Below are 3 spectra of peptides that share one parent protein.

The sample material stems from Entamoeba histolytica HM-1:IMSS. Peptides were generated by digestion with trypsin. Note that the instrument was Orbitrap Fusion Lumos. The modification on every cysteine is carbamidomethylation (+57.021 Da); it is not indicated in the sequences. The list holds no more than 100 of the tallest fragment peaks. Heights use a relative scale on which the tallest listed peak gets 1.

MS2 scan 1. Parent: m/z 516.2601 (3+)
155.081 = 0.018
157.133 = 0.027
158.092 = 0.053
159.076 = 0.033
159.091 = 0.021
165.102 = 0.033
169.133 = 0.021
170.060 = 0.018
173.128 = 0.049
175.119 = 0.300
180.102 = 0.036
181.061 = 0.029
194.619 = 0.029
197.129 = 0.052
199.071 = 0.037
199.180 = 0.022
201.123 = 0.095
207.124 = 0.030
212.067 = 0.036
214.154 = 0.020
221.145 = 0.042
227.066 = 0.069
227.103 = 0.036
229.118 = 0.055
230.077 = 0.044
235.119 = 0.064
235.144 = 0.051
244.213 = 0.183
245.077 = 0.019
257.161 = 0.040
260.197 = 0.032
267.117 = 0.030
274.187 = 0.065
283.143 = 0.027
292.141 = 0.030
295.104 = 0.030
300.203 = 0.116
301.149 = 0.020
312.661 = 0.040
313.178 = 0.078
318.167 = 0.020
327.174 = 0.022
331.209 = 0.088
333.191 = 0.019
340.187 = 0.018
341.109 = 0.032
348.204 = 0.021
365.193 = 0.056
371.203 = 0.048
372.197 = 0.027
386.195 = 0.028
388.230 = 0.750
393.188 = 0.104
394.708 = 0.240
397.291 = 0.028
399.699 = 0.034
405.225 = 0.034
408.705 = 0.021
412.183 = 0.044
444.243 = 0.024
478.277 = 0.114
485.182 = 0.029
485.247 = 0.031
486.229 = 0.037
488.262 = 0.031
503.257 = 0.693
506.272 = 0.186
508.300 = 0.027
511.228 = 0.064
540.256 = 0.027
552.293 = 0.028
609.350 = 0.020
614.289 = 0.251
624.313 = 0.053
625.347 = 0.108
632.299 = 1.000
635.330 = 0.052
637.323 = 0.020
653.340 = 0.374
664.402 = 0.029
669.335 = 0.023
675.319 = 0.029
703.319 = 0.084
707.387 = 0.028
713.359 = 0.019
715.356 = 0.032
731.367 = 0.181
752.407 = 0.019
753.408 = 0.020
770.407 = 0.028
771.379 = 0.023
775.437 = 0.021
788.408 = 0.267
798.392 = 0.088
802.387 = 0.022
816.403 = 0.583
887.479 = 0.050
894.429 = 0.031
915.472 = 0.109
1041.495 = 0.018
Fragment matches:
mz,ion
155.081,int(GP)
158.092,y1-NH3
159.076,b2
175.119,y1
194.619,y4++
201.123,int(VE-CO)
207.124,int(PH-CO)
227.066,int(ED-H2O)
229.118,int(VE)
230.077,int(DGG)
235.119,int(PH)
245.077,int(ED)
257.161,y2-NH3
274.187,y2
292.141,int(GPH)
318.167,b6-H2O++
327.174,b6++
331.209,y3
348.204,int(PHI)
365.193,a4
371.203,y4-NH3
388.230,y4
393.188,b4
399.699,b7-H2O++
405.225,int(GPHI)
408.705,b7++
478.277,a5
485.247,y5-H2O
486.229,y5-NH3
488.262,b5-H2O
503.257,y5
506.272,b5
614.289,y6-H2O
625.347,a6
632.299,y6
635.330,b6-H2O
637.323,y11-H2O++
653.340,b6
713.359,y7-H2O
731.367,y7
788.408,a7
798.392,b7-H2O
816.403,b7
887.479,a8
894.429,y8
915.472,b8
1041.495,y9
Peptide: TGPHIFYVEDGGVR
Confidence: 99%

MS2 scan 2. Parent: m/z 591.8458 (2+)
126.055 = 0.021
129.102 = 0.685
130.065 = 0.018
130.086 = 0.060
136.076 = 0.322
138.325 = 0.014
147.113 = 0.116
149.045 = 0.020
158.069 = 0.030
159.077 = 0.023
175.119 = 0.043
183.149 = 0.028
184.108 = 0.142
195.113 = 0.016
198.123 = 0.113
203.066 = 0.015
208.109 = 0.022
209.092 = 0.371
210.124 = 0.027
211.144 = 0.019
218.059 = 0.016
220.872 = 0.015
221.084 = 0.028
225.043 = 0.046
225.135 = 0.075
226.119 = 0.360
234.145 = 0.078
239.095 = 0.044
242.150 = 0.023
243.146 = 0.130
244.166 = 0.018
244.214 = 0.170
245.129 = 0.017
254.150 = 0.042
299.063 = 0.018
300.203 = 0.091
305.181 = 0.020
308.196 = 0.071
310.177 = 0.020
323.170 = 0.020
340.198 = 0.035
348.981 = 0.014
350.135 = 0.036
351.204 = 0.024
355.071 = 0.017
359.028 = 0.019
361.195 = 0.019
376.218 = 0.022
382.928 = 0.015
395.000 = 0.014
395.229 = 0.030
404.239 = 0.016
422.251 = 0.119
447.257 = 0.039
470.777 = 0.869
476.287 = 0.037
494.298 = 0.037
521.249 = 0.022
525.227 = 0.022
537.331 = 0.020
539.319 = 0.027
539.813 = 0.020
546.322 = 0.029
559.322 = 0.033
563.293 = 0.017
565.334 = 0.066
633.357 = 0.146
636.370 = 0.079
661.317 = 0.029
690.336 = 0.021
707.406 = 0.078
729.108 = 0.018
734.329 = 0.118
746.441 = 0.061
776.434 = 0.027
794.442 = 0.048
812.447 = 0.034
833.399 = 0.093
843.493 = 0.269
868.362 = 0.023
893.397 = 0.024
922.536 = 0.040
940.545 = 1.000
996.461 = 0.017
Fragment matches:
mz,ion
129.102,y1-H2O
130.086,y1-NH3
147.113,y1
159.077,int(AS)
183.149,int(PI-CO)
195.113,int(PP)
211.144,int(PI)
225.135,b2-H2O
226.119,b2-NH3
234.145,y2
242.150,int(VAA)
243.146,b2
305.181,y3
308.196,int(PPI)
323.170,b3-NH3
340.198,b3
376.218,y4
395.229,int(PPIS)
404.239,b8++
422.251,y9++
447.257,y5
470.777,y10++
494.298,int(PPISV)
539.319,int(PISVAA)
546.322,y6
565.334,int(PPISVA)
633.357,y7
746.441,y8
843.493,y9
922.536,y10-H2O
940.545,y10
Peptide: NKPPISVAAASK
Confidence: 99%

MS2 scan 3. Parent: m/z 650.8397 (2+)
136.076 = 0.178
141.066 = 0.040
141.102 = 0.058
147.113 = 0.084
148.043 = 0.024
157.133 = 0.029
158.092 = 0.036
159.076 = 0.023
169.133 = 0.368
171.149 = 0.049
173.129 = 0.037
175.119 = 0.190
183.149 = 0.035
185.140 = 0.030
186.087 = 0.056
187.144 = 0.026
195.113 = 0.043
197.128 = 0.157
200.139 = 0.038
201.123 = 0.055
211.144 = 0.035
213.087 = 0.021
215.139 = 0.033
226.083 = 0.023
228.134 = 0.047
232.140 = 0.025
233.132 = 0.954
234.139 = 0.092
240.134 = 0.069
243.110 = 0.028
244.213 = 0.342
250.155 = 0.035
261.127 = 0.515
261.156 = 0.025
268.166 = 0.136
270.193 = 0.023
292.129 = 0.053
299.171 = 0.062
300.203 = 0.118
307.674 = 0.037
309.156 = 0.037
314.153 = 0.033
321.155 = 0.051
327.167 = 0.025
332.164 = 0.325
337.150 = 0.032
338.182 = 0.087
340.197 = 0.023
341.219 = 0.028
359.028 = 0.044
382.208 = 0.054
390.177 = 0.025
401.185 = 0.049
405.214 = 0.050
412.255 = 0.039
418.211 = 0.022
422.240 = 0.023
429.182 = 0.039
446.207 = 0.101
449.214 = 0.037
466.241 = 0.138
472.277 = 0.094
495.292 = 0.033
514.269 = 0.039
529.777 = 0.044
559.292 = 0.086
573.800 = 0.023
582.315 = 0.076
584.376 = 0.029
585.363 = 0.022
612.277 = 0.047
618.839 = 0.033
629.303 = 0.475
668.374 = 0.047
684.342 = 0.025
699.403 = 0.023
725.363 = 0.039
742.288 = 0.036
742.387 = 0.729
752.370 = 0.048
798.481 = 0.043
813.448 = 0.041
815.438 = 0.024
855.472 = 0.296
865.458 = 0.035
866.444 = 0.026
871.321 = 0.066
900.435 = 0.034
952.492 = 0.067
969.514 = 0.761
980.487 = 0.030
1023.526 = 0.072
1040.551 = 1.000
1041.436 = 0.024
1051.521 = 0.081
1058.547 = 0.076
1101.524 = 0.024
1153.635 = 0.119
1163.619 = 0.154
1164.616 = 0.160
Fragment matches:
mz,ion
136.076,immonium Y
158.092,y1-NH3
175.119,y1
186.087,int(AN)
197.128,b2-CH4SO
200.139,int(NI-CO)
228.134,int(NI)
233.132,a2
261.127,b2
268.166,b3-CH4SO
292.129,int(YQ)
299.171,int(LAN)
314.153,b3-H2O
321.155,y2-NH3
332.164,b3
338.182,y2
341.219,int(NIL)
382.208,b4-CH4SO
405.214,int(LYQ)
412.255,int(LANI)
418.211,a4
429.182,b4-NH3
446.207,b4
449.214,y3-NH3
466.241,y3
495.292,b5-CH4SO
559.292,b5
612.277,y4-NH3
618.839,prec-CH4SO++
629.303,y4
725.363,y5-NH3
742.387,y5
855.472,y6
952.492,y7-NH3
969.514,y7
1023.526,y8-NH3
1040.551,y8
1153.635,y9
Peptide: M(+15.99)LANILYQYR
Confidence: 99%
Likely co-fragmented peptide: CSHELDELGVDNPLLNK [z=3] - y1 147.113, y2 261.156, y5 584.376, y7 813.448, b7 871.321, b9 1041.436

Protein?
proteasome endopeptidase complex (EHI_011870, C4LTI2).

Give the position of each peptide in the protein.
NKPPISVAAASK (108-119), MLANILYQYR (120-129), TGPHIFYVEDGGVR (145-158).

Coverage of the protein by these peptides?
Together they cover 36 out of 252 residues (14%).